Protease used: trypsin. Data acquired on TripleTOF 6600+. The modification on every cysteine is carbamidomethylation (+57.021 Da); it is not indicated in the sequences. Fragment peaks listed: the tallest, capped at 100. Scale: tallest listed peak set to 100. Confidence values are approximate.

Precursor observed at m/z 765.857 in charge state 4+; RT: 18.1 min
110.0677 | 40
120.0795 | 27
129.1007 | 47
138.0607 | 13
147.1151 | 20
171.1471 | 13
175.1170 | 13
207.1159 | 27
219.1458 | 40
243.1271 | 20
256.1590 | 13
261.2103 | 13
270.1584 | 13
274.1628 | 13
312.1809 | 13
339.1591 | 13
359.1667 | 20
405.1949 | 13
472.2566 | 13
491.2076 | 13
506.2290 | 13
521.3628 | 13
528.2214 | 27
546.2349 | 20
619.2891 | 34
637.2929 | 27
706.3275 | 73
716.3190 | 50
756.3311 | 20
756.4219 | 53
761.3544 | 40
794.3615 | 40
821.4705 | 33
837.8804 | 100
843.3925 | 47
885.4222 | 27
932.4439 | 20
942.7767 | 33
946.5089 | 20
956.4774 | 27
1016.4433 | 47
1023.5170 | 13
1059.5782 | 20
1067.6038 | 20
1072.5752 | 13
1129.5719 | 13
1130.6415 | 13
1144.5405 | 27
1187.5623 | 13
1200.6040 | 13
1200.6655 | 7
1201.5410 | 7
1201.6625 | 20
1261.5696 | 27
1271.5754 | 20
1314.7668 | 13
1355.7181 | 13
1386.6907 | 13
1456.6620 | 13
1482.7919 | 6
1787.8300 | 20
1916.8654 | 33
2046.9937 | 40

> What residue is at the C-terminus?
R, that is, arginine.

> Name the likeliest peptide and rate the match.
SFSSHGIDANKELSGVDESGSLHSSGWNR
Match confidence: 0.98

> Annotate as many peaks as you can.
175.1170 [y(1)], 619.2891 [y(5)], 706.3275 [y(6)], 843.3925 [y(7)], 956.4774 [y(8)], 1187.5623 [y(11)], 716.3190 [y(13)++], 794.3615 [y(15)++], 837.8804 [y(16)++], 1787.8300 [y(17)], 1916.8654 [y(18)], 942.7767 [y(27)+++], 546.2349 [b(5)], 1016.4433 [b(10)], 1144.5405 [b(11)], 637.2929 [b(12)++], 1386.6907 [b(13)], 885.4222 [y(17)-H2O++], 528.2214 [b(5)-H2O], 1456.6620 [b(14)-NH3], 207.1159 [a(2)], 761.3544 [prec-H2O++++], 120.0795 [imm(F)]

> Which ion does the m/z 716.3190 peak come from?
At m/z 716.3190 the ion is y(13)++, which denotes the last 13 residues (DESGSLHSSGWNR), charge 2+.